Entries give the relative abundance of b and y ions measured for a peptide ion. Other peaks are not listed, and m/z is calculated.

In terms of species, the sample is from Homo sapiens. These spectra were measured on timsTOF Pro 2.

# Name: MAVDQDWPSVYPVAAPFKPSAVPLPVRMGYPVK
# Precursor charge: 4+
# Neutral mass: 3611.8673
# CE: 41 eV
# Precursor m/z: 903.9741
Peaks
302.153 Th / 90 = b3
417.180 Th / 76 = b4
506.297 Th / 81 = y4
545.239 Th / 70 = b5
628.863 Th / 80 = y11^2
660.266 Th / 34 = b6
694.359 Th / 72 = y6
805.958 Th / 41 = y15^2
846.345 Th / 34 = b7
943.398 Th / 43 = b8
992.066 Th / 97 = y18^2
1001.990 Th / 100 = b18^2
1063.103 Th / 78 = y20^2
1129.498 Th / 90 = b10
1161.164 Th / 58 = y22^2
1242.695 Th / 61 = y23^2
1256.718 Th / 40 = y11
1335.746 Th / 16 = y25^2
1355.787 Th / 15 = y12
1384.272 Th / 47 = y26^2

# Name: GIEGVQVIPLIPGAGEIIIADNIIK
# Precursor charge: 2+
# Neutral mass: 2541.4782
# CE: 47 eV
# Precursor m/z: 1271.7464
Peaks
373.281 Th / 31 = y3
456.245 Th / 36 = b5
584.304 Th / 32 = b6
602.351 Th / 41 = y5
673.388 Th / 15 = y6
683.372 Th / 27 = b7
786.472 Th / 39 = y7
796.456 Th / 100 = b8
893.509 Th / 43 = b9
1006.593 Th / 55 = b10
1119.677 Th / 38 = b11
1198.704 Th / 31 = y11
1216.730 Th / 26 = b12
1273.751 Th / 66 = b13
1423.816 Th / 31 = y14

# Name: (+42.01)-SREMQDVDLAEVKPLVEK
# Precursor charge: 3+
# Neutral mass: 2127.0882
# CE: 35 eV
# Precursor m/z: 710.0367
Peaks
276.155 Th / 49 = y2
395.163 Th / 34 = b6^2
444.698 Th / 75 = b7^2
502.211 Th / 62 = b8^2
506.806 Th / 94 = y9^2
546.234 Th / 60 = b4
563.348 Th / 68 = y10^2
585.361 Th / 53 = y5
594.272 Th / 94 = b10^2
670.395 Th / 84 = y12^2
674.293 Th / 39 = b5
713.456 Th / 83 = y6
727.909 Th / 63 = y13^2
789.320 Th / 50 = b6
791.938 Th / 71 = y14^2
812.524 Th / 45 = y7
820.901 Th / 54 = b14^2
888.388 Th / 65 = b7
921.979 Th / 30 = y16^2
941.567 Th / 35 = y8
1000.030 Th / 58 = y17^2
1003.415 Th / 100 = b8
1012.604 Th / 66 = y9
1116.499 Th / 26 = b9
1125.688 Th / 34 = y10
1187.536 Th / 55 = b10
1240.715 Th / 25 = y11
1316.579 Th / 38 = b11
1415.647 Th / 24 = b12

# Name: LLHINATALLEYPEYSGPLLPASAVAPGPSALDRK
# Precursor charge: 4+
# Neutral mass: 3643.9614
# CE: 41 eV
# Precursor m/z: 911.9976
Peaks
364.234 Th / 23 = b3
418.241 Th / 20 = y3
422.238 Th / 22 = y8^2
470.764 Th / 62 = y9^2
474.287 Th / 22 = b9^2
506.283 Th / 23 = y10^2
530.829 Th / 30 = b10^2
531.325 Th / 49 = y4
591.361 Th / 15 = b5
595.351 Th / 34 = b11^2
602.362 Th / 11 = y5
634.852 Th / 27 = y13^2
662.398 Th / 18 = b6
676.882 Th / 6 = b12^2
718.896 Th / 56 = y15^2
725.409 Th / 26 = b13^2
763.446 Th / 26 = b7
775.438 Th / 23 = y16^2
786.447 Th / 25 = y7
831.981 Th / 16 = y17^2
834.483 Th / 24 = b8
843.468 Th / 16 = y8
871.462 Th / 15 = b15^2
880.507 Th / 41 = y18^2
909.018 Th / 26 = y19^2
914.978 Th / 25 = b16^2
940.521 Th / 19 = y9
943.488 Th / 20 = b17^2
947.567 Th / 80 = b9
952.534 Th / 37 = y20^2
1011.558 Th / 12 = y10
1034.065 Th / 24 = y21^2
1060.651 Th / 15 = b10
1098.587 Th / 19 = y22^2
1105.099 Th / 12 = b20^2
1110.627 Th / 12 = y11
1147.113 Th / 100 = y23^2
1189.694 Th / 16 = b11
1228.645 Th / 24 = y24^2
1293.166 Th / 24 = y25^2
1349.708 Th / 36 = y26^2
1352.757 Th / 11 = b12
1436.786 Th / 11 = y15

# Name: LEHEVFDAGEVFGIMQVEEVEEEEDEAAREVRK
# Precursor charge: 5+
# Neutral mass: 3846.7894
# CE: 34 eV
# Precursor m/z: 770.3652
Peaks
344.217 Th / 20 = y5^2
435.703 Th / 34 = b7^2
499.733 Th / 25 = b9^2
509.235 Th / 37 = b4
537.289 Th / 46 = y9^2
564.254 Th / 100 = b10^2
601.810 Th / 48 = y10^2
608.304 Th / 29 = b5
613.788 Th / 71 = b11^2
666.331 Th / 69 = y11^2
715.833 Th / 36 = b13^2
730.852 Th / 28 = y12^2
755.372 Th / 24 = b6
772.375 Th / 51 = b14^2
795.374 Th / 45 = y13^2
829.500 Th / 15 = y7
844.908 Th / 88 = y14^2
870.399 Th / 32 = b7
909.429 Th / 56 = y15^2
941.436 Th / 49 = b8
951.459 Th / 27 = b17^2
958.543 Th / 21 = y8
973.951 Th / 42 = y16^2
998.458 Th / 23 = b9
1015.980 Th / 26 = b18^2
1023.485 Th / 35 = y17^2
1080.501 Th / 38 = b19^2
1087.514 Th / 57 = y18^2
1127.500 Th / 68 = b10
1153.034 Th / 25 = y19^2
1194.557 Th / 12 = b21^2
1209.576 Th / 37 = y20^2
1226.569 Th / 29 = b11
1311.621 Th / 33 = y22^2
1373.637 Th / 15 = b12
1543.743 Th / 17 = b14

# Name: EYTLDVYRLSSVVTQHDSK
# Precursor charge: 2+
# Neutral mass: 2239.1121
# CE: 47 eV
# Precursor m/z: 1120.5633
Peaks
486.231 Th / 100 = y4
614.289 Th / 67 = y5
715.337 Th / 85 = y6
1040.505 Th / 26 = b8
1200.622 Th / 48 = y11
1626.837 Th / 42 = b14

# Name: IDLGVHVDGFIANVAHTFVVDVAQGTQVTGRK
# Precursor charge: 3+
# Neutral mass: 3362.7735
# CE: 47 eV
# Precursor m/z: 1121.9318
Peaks
399.224 Th / 67 = b4
498.292 Th / 47 = b5
635.351 Th / 52 = b6
734.420 Th / 67 = b7
829.936 Th / 51 = b16^2
846.479 Th / 55 = y8
849.446 Th / 21 = b8
853.465 Th / 94 = y16^2
880.460 Th / 84 = b17^2
957.513 Th / 91 = y18^2
974.538 Th / 15 = y9
1053.536 Th / 65 = b10
1110.576 Th / 44 = b21^2
1144.643 Th / 48 = y11
1160.110 Th / 62 = b22^2
1195.629 Th / 76 = b23^2
1258.174 Th / 26 = y24^2
1259.658 Th / 67 = b24^2
1259.670 Th / 79 = y12
1315.688 Th / 100 = y25^2
1358.739 Th / 73 = y13
1365.222 Th / 26 = y26^2
1433.752 Th / 52 = y27^2
1604.875 Th / 37 = y15

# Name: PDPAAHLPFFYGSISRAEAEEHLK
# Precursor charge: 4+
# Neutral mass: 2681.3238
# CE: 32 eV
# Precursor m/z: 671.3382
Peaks
213.087 Th / 46 = b2
295.140 Th / 52 = b6^2
351.682 Th / 71 = b7^2
381.177 Th / 32 = b4
397.256 Th / 38 = y3
400.208 Th / 70 = b8^2
428.214 Th / 42 = y7^2
452.214 Th / 54 = b5
463.733 Th / 50 = y8^2
473.743 Th / 55 = b9^2
526.298 Th / 62 = y4
547.277 Th / 46 = b10^2
585.299 Th / 51 = y10^2
589.273 Th / 28 = b6
641.841 Th / 54 = y11^2
655.341 Th / 57 = y5
685.357 Th / 43 = y12^2
702.357 Th / 62 = b7
713.868 Th / 82 = y13^2
726.378 Th / 44 = y6
795.400 Th / 100 = y14^2
868.934 Th / 75 = y15^2
942.468 Th / 70 = y16^2
946.478 Th / 30 = b9
990.994 Th / 44 = y17^2
1047.536 Th / 28 = y18^2
1093.547 Th / 35 = b10
1116.066 Th / 25 = y19^2
1169.591 Th / 35 = y10
1426.729 Th / 33 = y13

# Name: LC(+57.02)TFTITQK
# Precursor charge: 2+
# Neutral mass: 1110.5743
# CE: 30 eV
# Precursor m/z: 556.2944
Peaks
274.122 Th / 72 = b2
375.170 Th / 100 = b3
376.219 Th / 30 = y3
590.351 Th / 54 = y5
623.286 Th / 20 = b5
737.419 Th / 62 = y6
838.467 Th / 69 = y7
998.498 Th / 17 = y8